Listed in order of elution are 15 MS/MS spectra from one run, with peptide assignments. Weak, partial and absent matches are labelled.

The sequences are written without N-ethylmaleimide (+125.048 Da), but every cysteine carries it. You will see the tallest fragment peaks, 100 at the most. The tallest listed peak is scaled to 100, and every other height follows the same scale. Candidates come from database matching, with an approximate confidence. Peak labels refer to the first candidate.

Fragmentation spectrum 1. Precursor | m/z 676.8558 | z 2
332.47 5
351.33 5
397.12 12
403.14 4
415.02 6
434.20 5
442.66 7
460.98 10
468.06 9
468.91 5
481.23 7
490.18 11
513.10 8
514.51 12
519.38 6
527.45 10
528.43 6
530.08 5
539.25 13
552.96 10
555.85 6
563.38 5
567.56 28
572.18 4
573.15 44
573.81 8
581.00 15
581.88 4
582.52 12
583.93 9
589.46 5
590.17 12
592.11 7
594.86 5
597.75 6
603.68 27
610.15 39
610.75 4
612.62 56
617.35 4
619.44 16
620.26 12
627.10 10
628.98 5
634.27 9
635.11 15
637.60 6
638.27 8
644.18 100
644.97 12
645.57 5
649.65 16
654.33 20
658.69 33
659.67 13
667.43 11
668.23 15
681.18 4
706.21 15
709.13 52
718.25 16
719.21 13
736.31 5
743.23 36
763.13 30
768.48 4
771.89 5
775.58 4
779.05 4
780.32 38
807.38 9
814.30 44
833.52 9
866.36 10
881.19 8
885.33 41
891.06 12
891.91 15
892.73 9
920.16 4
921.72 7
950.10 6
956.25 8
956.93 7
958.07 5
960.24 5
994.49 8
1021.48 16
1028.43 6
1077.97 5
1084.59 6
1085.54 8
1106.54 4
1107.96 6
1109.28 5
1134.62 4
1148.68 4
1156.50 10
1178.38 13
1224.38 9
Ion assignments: nothing assigned
Peptide: unidentified
Neutral mass: 1351.697 Da

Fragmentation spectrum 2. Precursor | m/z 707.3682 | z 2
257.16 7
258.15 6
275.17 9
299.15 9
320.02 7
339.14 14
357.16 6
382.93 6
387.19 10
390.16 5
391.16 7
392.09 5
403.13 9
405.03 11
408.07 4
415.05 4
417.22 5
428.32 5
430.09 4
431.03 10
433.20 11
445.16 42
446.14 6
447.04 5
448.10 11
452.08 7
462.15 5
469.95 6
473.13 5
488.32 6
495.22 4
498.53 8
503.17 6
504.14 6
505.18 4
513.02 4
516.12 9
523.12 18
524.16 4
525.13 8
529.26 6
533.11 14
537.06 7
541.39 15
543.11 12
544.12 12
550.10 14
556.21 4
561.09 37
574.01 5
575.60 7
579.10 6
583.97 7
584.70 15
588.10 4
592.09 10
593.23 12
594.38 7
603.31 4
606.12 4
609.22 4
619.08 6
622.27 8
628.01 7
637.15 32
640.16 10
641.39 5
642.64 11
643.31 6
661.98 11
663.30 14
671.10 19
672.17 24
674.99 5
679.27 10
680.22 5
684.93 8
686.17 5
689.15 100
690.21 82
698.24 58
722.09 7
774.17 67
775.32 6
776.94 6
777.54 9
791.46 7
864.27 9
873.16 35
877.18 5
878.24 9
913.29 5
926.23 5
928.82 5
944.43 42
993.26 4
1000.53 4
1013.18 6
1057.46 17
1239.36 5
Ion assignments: y4 (403.13) | y5 +F (550.10) | y6 +S (637.15) | y7 +H (774.17) | y8 +V (873.16) | y9 +A (944.43) | y10 +L (1057.46) | y11^2 +Q (593.23) | y12^2 +V (642.64) | b3 +EVQ (357.16) | b5 +LA (541.39) | b6 +V (640.16) | b7 +H (777.54) | b8 +S (864.27) | b12 (1239.36) | y5-NH3 (533.11) | y6-H2O (619.08) | y9-H2O (926.23) | b3-H2O (339.14) | b4-H2O (452.08) | b5-H2O (523.12) | b6-H2O (622.27) | p-H2O^2 (698.24) | y7 13C (775.32)
Peptide: EVQLAVHSFGNGR (confidence 98%)
Error: +4.1 ppm | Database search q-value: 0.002 | Neutral mass: 1412.722 Da | Stretches of unproven order: G10-G12

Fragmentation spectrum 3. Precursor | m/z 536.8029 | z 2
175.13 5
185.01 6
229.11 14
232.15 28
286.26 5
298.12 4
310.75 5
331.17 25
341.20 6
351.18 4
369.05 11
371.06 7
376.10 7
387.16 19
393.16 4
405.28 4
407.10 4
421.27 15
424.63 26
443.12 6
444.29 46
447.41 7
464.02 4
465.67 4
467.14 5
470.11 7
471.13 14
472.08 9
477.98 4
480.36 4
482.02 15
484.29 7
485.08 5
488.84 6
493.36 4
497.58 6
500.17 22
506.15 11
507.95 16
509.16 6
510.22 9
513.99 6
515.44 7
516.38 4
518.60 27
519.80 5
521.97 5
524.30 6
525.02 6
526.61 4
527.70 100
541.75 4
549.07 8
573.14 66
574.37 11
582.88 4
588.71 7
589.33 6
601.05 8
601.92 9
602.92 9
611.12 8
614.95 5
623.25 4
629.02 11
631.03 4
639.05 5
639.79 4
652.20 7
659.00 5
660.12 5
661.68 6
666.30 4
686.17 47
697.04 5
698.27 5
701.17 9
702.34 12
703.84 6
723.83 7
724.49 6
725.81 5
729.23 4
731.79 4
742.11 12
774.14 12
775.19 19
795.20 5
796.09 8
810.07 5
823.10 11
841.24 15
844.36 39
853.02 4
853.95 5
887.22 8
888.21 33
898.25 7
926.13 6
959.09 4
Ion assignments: y1 +R (175.13) | y3 +LV (387.16) | y4 +L (500.17) | y6 +SD (702.34) | y8 +AD (888.21) | b2 +IA (185.01) | b4 +AD (371.06) | b6 +SD (573.14) | b7 +L (686.17) | y3-H2O (369.05) | p-H2O^2 (527.70)
Peptide: IAADSDLLVR (confidence 50%)
Neutral mass: 1071.591 Da

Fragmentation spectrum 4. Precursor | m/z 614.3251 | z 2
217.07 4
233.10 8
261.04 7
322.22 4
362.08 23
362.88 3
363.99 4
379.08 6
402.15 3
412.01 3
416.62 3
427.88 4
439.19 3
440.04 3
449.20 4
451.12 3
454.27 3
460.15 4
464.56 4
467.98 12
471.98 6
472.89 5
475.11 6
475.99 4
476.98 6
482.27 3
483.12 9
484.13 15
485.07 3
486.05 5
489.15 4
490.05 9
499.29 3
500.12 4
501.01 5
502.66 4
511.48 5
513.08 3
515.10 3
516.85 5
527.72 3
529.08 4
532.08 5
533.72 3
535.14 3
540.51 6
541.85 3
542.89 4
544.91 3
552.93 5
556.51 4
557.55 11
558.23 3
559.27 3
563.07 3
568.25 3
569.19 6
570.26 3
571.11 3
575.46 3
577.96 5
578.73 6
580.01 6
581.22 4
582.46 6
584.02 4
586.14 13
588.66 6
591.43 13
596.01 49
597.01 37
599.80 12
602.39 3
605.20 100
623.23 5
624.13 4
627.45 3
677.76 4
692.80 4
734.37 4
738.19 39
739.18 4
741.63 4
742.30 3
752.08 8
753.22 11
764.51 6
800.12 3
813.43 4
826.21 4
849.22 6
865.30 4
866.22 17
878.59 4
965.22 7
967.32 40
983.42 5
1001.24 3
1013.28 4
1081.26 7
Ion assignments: y3 +MTK (379.08) | y6 +PYV (738.19) | y7 +Q (866.22) | y8 +T (967.32) | y8^2 (484.13) | y9^2 +F (557.55) | b2 +LF (261.04) | b3 +T (362.08) | b4 +Q (490.05) | b5-H2O (569.19) | a2 (233.10) | p-H2O^2 (605.20) | b5-H2O 13C (570.26) | y6 13C (739.18)
Peptide: LFTQPYVMTK (confidence 60%)
Neutral mass: 1226.636 Da

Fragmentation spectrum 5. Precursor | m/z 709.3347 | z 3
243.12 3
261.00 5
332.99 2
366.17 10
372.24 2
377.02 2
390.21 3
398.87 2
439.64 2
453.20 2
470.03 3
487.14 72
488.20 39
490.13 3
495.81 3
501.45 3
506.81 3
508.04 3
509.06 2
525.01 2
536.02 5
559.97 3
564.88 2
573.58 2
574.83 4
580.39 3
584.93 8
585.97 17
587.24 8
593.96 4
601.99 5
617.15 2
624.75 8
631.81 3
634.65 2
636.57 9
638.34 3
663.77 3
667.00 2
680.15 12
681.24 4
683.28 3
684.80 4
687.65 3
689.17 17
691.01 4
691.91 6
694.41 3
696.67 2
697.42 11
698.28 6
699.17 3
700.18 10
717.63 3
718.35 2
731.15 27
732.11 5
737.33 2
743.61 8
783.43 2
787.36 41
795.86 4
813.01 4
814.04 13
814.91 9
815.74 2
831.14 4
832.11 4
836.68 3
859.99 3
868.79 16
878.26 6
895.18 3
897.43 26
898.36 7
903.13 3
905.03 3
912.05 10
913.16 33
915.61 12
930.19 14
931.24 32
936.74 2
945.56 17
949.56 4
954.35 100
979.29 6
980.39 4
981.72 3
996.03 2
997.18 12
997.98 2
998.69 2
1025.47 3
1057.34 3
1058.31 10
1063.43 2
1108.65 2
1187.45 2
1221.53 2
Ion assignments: y7 (731.15) | y7^2 (366.17) | y10 +ETF (1108.65) | y11 +I (1221.53) | y12^2 +H (680.15) | y15^2 +SAG (787.36) | y16^2 +Y (868.79) | y17^2 +G (897.43) | y18^2 +N (954.35) | b3 +SMN (332.99) | b4 +G (390.21) | y18-H2O^2 (945.56) | b13-H2O^2 (689.17) | y7 13C (732.11)
Peptide: SMNGYSAGHIETFPESGTIK (confidence 98%)
Error: +1.7 ppm | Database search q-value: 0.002 | Neutral mass: 2124.982 Da | Stretches of unproven order: S1-M2, S6-G8, E11-F13, P14-K20

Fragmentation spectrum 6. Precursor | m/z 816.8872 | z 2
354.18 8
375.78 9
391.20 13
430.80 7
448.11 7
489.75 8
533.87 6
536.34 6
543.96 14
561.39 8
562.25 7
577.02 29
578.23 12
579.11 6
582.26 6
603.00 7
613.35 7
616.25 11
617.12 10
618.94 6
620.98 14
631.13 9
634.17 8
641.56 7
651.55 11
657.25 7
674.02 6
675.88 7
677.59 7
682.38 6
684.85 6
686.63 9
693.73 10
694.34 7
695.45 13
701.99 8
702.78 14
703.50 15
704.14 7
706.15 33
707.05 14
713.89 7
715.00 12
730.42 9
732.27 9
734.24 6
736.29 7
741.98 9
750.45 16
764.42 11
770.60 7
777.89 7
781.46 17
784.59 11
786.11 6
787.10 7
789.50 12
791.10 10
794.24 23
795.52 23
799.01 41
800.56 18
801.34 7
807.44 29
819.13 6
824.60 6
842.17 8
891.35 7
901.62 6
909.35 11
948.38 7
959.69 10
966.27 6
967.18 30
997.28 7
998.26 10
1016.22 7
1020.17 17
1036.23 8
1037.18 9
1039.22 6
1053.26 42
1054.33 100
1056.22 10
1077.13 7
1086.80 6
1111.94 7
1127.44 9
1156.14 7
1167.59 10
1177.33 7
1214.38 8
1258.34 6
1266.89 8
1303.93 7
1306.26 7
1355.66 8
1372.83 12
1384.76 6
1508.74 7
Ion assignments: nothing assigned
Peptide: unknown
Neutral mass: 1631.760 Da

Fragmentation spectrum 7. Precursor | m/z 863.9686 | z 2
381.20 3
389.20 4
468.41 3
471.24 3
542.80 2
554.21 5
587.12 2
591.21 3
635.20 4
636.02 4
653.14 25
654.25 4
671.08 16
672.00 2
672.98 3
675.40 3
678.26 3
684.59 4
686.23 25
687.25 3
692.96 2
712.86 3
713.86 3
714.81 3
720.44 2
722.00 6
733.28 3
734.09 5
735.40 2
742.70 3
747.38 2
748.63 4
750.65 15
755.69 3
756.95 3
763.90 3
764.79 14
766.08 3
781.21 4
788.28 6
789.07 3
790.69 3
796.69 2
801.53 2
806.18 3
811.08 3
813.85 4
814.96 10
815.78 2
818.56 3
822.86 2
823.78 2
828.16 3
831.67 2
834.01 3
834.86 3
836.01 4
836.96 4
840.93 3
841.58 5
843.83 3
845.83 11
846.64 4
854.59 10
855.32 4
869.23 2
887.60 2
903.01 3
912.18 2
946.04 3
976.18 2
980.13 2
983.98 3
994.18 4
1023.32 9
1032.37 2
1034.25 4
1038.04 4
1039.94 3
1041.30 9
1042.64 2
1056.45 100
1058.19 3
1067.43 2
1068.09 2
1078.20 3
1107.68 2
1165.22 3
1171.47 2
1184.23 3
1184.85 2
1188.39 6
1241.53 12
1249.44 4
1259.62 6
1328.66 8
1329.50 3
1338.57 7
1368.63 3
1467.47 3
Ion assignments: y3 +TLR (389.20) | y6 +PSI (686.23) | y10 (1056.45) | y12 +GQ (1241.53) | y13 +S (1328.66) | y15^2 +TV (764.79) | b7 (671.08) | b11 (1041.30) | b14 +PSI (1338.57) | b4-H2O (381.20) | b7-H2O (653.14) | b11-H2O (1023.32) | p-H2O^2 (854.59) | b7 13C (672.00) | y6 13C (687.25) | y13 13C (1329.50)
Peptide: VVTVSGQPGSEPSITLR (confidence 98%)
Error: -2.0 ppm | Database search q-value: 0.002 | Neutral mass: 1725.923 Da | Stretches of unproven order: T3-V4, G6-Q7, P8-E11, P12-I14, T15-R17

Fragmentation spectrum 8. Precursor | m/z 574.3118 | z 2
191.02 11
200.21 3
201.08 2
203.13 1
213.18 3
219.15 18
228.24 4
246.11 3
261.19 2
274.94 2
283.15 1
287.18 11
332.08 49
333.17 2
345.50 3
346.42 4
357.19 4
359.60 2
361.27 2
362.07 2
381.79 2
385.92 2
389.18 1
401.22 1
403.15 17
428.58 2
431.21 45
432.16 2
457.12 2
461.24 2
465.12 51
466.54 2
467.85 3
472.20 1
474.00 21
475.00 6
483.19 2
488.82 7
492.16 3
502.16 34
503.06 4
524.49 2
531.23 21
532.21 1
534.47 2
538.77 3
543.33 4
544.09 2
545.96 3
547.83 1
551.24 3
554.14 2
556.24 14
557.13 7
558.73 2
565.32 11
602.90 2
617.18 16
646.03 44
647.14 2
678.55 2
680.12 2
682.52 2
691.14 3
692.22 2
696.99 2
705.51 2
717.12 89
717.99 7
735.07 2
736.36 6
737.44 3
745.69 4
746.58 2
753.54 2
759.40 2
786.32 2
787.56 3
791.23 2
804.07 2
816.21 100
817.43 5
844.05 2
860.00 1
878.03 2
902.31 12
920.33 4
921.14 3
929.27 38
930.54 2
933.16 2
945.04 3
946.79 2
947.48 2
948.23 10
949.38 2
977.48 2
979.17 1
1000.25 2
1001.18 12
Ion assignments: y2 +VK (246.11) | y5 +PGM (531.23) | y6 +D (646.03) | y7 +A (717.12) | y8 +V (816.21) | y9 +I (929.27) | y9^2 (465.12) | b2 +AF (219.15) | b3 +I (332.08) | b4 +V (431.21) | b5 +A (502.16) | b6 +D (617.18) | b9 +PGM (902.31) | b10 +V (1001.18) | a2 (191.02) | a4 (403.15) | p-H2O^2 (565.32) | b4 13C (432.16) | b5 13C (503.06) | y5 13C (532.21) | y6 13C (647.14) | y7 13C (717.99)
Peptide: AFIVADPGMVK (confidence 95%)
Error: -1.5 ppm | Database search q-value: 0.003 | Neutral mass: 1146.609 Da | Stretches of unproven order: A1-F2, P7-M9

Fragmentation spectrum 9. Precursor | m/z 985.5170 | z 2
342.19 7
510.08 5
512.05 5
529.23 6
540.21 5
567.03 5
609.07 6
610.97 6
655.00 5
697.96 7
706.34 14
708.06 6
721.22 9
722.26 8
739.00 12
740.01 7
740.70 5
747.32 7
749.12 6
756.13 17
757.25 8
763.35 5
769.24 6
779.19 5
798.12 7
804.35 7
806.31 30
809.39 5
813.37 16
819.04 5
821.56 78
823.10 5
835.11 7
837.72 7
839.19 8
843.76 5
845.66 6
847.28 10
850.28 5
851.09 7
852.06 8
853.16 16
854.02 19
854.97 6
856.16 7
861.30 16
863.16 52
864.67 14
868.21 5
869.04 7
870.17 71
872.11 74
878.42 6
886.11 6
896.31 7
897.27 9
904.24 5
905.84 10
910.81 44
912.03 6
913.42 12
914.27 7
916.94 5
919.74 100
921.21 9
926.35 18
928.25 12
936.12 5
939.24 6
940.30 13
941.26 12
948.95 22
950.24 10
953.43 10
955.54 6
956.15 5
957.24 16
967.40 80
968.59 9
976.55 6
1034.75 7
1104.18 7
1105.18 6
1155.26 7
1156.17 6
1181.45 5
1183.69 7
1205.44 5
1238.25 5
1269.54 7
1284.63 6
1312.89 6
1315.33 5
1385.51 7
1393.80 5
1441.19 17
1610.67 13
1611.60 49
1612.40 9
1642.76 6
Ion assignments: nothing assigned
Peptide: no reliable match
Neutral mass: 1969.019 Da

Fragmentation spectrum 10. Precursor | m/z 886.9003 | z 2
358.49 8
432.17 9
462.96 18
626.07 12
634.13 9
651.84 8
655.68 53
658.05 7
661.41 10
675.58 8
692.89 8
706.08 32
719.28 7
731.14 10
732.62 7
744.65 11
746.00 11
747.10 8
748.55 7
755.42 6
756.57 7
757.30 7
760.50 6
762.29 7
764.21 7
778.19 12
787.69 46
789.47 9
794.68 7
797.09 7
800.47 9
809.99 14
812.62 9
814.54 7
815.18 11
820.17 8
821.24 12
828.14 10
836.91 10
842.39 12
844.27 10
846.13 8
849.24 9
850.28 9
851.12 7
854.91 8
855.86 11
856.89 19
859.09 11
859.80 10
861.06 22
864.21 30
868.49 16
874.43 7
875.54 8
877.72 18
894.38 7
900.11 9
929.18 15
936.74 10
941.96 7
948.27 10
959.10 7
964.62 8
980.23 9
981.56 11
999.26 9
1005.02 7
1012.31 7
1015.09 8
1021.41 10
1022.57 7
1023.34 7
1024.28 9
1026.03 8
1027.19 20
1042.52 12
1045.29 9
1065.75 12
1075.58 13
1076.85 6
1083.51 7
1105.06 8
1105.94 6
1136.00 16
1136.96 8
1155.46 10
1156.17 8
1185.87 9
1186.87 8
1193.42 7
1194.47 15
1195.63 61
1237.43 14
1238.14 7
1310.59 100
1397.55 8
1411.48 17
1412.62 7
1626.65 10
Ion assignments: y7 (1027.19) | y8 +E (1156.17) | y10 +PG (1310.59) | y10^2 (655.68) | y11 +T (1411.48) | y11^2 (706.08) | y12^2 +Y (787.69) | b4 (462.96) | y5-H2O (634.13) | p-H2O^2 (877.72)
Peptide: VVYTPGEFCQYADR (confidence 90%)
Error: -0.9 ppm | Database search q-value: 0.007 | Neutral mass: 1771.786 Da | Stretches of unproven order: P5-G6, F8-R14

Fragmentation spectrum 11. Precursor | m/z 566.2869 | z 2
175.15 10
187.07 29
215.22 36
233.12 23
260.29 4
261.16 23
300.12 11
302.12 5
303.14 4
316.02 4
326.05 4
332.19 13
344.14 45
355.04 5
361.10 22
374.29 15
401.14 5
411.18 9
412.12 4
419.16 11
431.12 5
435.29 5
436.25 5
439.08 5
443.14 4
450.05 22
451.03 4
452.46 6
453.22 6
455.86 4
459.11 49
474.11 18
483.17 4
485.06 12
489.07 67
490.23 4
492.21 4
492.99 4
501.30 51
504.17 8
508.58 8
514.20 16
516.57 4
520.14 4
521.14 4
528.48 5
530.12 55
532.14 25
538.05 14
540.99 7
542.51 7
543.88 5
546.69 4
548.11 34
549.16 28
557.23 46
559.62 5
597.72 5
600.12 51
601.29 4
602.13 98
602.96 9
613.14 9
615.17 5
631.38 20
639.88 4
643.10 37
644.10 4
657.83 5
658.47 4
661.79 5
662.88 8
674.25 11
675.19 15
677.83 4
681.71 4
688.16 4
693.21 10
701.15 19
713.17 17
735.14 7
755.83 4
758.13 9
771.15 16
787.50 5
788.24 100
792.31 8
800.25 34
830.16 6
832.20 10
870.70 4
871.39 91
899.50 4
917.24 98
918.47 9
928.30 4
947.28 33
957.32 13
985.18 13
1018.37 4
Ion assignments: y3 +NLK (374.29) | y4 +D (489.07) | y5 +L (602.13) | y6 +W (788.24) | y7 +E (917.24) | y7^2 (459.11) | y8^2 +V (508.58) | b3 +DVE (344.14) | b4 +W (530.12) | b5 +L (643.10) | b6 +D (758.13) | b8 +NL (985.18) | y6-NH3 (771.15) | b3-H2O (326.05) | a2 (187.07) | a3 (316.02) | a8 (957.32) | p-H2O^2 (557.23) | y4 13C (490.23) | y5 13C (602.96) | b5 13C (644.10)
Peptide: DVEWLDNLK (confidence 98%)
Error: -1.4 ppm | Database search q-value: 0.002 | Neutral mass: 1130.559 Da | Stretches of unproven order: N7-L8

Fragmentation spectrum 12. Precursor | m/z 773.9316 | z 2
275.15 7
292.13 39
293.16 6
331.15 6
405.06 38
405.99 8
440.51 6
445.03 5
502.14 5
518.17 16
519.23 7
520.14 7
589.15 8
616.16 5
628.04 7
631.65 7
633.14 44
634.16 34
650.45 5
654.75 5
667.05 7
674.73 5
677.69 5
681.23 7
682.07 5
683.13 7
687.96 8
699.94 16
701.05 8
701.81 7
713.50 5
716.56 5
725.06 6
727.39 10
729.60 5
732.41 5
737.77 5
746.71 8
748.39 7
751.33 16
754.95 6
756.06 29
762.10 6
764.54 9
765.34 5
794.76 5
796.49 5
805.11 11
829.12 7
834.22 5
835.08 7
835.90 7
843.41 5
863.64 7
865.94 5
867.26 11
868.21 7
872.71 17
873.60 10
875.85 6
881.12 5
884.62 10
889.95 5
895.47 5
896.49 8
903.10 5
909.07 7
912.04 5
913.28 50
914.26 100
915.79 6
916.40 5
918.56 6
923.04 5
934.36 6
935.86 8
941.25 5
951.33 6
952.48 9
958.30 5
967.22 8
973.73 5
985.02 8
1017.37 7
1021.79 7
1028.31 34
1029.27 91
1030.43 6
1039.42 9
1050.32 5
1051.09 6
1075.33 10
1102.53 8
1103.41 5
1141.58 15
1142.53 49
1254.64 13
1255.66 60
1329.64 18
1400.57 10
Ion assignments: y3 +IAK (331.15) | y9 (913.28) | y10 +D (1028.31) | y11 +N (1142.53) | b3 +FKE (405.06) | b9 (1017.37) | b12 +KAI (1329.64) | b13 +A (1400.57) | y9-NH3 (896.49) | y12-NH3 (1254.64) | b4-NH3 (502.14) | b5-H2O (616.16) | b6-NH3 (687.96) | p-H2O^2 (764.54) | b3 13C (405.99)
Peptide: FKENDAQLAKAIAK (confidence 50%)
Neutral mass: 1545.849 Da

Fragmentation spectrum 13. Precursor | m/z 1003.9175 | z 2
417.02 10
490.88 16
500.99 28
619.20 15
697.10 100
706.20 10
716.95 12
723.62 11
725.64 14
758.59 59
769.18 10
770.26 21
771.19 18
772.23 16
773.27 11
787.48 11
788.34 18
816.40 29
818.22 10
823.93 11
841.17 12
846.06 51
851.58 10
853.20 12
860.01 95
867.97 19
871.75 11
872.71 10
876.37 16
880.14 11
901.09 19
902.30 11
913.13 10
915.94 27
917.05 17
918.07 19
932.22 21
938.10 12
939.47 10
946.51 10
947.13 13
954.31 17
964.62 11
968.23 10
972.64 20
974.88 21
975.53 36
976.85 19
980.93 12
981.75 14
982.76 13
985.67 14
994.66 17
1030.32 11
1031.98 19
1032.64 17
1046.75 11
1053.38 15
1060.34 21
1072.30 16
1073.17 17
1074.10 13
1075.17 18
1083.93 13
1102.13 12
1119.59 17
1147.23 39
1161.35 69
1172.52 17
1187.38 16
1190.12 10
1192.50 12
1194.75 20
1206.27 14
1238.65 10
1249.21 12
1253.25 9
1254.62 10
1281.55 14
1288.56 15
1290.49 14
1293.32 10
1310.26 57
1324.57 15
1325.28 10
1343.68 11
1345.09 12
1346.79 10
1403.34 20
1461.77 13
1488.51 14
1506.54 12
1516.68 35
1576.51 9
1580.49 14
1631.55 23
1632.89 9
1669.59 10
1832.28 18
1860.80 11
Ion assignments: nothing assigned
Peptide: not identified
Neutral mass: 2005.820 Da

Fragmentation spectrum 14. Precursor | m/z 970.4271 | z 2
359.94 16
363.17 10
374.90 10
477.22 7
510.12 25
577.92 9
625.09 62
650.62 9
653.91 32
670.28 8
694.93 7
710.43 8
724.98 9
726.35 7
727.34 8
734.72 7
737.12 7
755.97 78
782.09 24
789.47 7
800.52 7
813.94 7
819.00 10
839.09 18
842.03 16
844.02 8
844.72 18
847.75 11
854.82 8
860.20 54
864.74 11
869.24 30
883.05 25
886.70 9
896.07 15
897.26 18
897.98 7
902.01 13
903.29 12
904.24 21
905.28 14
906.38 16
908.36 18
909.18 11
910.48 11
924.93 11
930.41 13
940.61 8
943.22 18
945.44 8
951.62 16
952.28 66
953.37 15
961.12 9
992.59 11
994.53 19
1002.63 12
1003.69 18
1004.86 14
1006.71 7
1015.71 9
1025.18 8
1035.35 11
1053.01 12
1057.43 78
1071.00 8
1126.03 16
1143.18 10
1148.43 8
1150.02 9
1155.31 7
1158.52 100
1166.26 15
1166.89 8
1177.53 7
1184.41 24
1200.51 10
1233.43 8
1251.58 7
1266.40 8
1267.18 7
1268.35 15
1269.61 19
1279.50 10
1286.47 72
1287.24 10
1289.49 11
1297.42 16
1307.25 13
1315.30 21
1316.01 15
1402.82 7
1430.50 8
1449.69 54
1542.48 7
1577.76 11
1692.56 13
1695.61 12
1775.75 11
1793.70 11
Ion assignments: nothing assigned
Peptide: no confident match
Neutral mass: 1938.840 Da

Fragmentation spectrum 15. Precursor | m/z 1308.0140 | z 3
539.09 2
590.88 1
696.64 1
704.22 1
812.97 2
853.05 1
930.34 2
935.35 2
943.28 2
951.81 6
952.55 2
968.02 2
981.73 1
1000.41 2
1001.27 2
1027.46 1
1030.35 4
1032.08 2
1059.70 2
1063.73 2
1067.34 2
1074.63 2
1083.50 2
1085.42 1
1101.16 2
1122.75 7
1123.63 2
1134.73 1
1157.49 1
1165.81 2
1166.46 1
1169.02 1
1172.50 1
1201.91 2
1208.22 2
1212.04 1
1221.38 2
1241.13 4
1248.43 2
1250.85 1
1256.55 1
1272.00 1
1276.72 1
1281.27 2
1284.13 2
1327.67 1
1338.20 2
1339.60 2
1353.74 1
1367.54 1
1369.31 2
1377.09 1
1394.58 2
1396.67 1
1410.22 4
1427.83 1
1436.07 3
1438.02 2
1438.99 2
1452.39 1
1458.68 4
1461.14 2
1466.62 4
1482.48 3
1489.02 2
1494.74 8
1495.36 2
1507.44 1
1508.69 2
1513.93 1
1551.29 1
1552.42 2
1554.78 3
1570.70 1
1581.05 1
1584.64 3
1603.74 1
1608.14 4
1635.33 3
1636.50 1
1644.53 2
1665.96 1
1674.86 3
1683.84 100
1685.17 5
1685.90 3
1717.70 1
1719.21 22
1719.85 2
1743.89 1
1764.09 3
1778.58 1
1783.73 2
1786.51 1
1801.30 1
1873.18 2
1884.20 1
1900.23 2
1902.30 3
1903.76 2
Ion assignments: y27^2 (1494.74) | y30^2 +PAI (1635.33) | y31^2 +P (1683.84) | y32^2 +A (1719.21) | y31-H2O^2 (1674.86)
Peptide: LGANEAPPAIISIFLGEQLEDVMEQLISTGEATHSLK (confidence 99%)
Error: +3.1 ppm | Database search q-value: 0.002 | Neutral mass: 3921.020 Da | Stretches of unproven order: L1-E5, P8-I10, I11-K37

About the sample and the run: Proteolytic enzyme: trypsin. Fragmentation: CID; instrument: Orbitrap Fusion Lumos. MS2 resolution: low (0.5 m/z tolerance).